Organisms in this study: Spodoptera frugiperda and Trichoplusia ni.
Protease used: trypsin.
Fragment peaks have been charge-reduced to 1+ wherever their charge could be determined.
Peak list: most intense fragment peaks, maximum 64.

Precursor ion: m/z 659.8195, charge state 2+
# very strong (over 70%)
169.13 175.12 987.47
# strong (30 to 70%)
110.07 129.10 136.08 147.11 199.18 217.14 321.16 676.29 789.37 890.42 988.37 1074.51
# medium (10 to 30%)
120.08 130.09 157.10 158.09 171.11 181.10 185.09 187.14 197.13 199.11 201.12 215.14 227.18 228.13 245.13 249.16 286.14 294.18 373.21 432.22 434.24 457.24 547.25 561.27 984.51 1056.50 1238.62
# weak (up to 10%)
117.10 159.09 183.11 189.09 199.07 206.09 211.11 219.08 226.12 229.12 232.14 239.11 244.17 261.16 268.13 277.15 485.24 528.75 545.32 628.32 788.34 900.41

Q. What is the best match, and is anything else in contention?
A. {"LMSPTLEDQER": 0.99}

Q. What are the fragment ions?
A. y1-NH3 (158.09) | y1 (175.12) | a2 (217.14) | b2 (245.13) | y3 (432.22) | y8-H2O^2+ (485.24) | y9-H2O^2+ (528.75) | y4 (547.25) | y5 (676.29) | y6 (789.37) | y7 (890.42) | y8 (987.47) | y9-H2O (1056.50) | y9 (1074.51)

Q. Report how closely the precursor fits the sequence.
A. We calculate m/z 659.8190, so the error is +0.7 ppm.

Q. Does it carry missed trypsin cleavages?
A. None.

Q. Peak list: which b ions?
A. b2.

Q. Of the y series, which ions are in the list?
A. y1, y3, y4, y5, y6, y7, y8 and y9.